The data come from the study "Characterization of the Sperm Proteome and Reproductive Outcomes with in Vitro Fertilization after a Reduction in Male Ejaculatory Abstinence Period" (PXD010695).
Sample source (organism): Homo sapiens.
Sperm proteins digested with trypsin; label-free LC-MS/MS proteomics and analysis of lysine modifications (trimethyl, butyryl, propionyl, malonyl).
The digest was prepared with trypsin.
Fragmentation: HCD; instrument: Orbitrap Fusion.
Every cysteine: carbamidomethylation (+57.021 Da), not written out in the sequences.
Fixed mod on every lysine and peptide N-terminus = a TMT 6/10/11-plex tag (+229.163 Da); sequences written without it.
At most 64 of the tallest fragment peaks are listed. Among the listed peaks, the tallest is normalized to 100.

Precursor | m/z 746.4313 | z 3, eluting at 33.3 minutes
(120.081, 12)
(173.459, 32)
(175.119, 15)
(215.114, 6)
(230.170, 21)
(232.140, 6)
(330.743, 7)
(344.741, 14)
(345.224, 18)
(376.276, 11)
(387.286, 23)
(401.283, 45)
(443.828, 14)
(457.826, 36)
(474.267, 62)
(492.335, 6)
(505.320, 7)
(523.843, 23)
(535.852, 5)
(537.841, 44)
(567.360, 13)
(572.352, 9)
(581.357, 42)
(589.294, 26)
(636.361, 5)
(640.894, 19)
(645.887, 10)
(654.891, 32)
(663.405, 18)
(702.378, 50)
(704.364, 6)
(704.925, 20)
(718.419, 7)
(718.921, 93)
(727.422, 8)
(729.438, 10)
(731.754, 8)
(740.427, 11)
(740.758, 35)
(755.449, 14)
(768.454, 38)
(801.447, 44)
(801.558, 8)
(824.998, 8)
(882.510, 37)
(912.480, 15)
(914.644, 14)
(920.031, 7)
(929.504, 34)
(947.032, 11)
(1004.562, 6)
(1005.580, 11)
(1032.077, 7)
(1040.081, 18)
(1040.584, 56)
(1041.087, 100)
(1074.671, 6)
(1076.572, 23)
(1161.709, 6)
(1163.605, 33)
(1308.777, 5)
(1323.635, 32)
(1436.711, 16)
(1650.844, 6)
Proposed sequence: KTLLCSFQVLDELGR (0.99)
Modified residues: only the fixed ones | Formula: C94[13C]8H171N23[15N]2O28S | Monoisotopic mass: 2236.2655 Da | Intensity explained: 67% | Cleavages seen: 14 of 14 | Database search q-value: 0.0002 | Precursor neutral mass: 2236.272 Da
Annotation:
120.08 → imm F
175.12 → y1
215.11 → y2-NH3
230.17 → whole tag
232.14 → y2
344.74 → b2++
345.22 → y3
401.28 → b3++
457.83 → b4++
474.27 → y4
537.84 → b5++
572.35 → b6-H2O++
581.36 → b6++
589.29 → y5
645.89 → b7-H2O++
654.89 → b7++
702.38 → y6
718.92 → b8++
740.43 → parent-H2O+++
740.76 → parent-NH3+++
768.45 → b9++
801.45 → y7
801.56 → b3
825.00 → b10++
882.51 → b11++
912.48 → y8-NH3
914.64 → b4
929.50 → y8
947.03 → b12++
1032.08 → b14++
1074.67 → b5
1076.57 → y9
1161.71 → b6
1163.61 → y10
1308.78 → b7
1323.64 → y11
1436.71 → y12
1650.84 → y14